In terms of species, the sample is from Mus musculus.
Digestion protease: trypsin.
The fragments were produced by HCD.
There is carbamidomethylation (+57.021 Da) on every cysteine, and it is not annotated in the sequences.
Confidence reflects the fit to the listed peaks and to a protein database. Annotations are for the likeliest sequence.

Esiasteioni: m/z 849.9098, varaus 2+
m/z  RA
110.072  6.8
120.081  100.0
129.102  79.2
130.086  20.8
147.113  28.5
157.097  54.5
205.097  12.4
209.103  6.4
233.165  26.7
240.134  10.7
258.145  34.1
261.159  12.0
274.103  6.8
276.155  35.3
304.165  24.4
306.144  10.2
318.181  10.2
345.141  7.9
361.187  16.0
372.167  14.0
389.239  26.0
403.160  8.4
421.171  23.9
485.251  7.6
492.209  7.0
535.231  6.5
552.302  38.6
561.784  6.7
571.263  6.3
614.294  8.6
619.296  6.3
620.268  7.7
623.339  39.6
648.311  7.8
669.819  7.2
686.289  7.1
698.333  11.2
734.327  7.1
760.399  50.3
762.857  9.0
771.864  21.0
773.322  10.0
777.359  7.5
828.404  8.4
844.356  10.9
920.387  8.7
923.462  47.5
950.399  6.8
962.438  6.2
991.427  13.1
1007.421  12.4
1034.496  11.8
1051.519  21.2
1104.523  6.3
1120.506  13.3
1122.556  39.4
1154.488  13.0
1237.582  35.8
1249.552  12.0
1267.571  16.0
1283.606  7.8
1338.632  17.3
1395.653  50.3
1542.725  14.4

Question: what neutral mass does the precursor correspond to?
Subtract 1.00728 from the m/z and multiply the result by 2: 1697.805 Da.

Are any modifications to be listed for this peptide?
Affirmative: carbamylation on the N-terminus.

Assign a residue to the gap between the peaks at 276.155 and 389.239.
A difference of 113.084 is observed; it matches leucine or isoleucine (L/I), residue mass 113.084.

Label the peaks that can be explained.
110.072: Imm-H, 120.081: Imm-F, 129.102: a1+, 130.086: y1-NH3+, 147.113: y1+, 157.097: b1+, 205.097: int(FG), 209.103: int(HA), 258.145: y2-H2O+, 274.103: int(GTD), 276.155: y2+, 304.165: b2+, 306.144: int(FGT), 345.141: int(GTDA), 361.187: b3+, 372.167: int(YHA), 389.239: y3+, 421.171: int(FGTD), 485.251: int(HAYI), 535.231: int(YHAY), 552.302: y4+, 561.784: y9++, 619.296: y10++, 623.339: y5+, 669.819: y11++, 698.333: y12++, 760.399: y6+, 762.857: y13-H2O++, 771.864: y13++, 923.462: y7+, 1034.496: y8-NH3+, 1051.519: y8+, 1122.556: y9+, 1237.582: y10+, 1338.632: y11+, 1395.653: y12+, 1542.725: y13+

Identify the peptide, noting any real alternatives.
[+43.0058]-LFGTDAQYHAYIEK
Assignment confidence: fairly confident, 85%

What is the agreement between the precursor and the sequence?
+0.1 ppm, based on a calculated m/z of 849.9097.